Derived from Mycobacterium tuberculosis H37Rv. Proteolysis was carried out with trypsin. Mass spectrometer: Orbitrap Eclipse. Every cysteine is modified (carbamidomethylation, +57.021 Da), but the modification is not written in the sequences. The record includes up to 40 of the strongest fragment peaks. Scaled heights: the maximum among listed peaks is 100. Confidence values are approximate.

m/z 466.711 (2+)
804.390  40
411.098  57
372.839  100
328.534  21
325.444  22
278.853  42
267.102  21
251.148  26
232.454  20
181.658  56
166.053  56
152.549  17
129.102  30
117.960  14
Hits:
* LHEGQTTM(+15.99), probability 75%
Annotation:
| m/z | ion |
|---|---|
| 166.053 | y1 |
| 251.148 | b2 |
| 267.102 | y2 |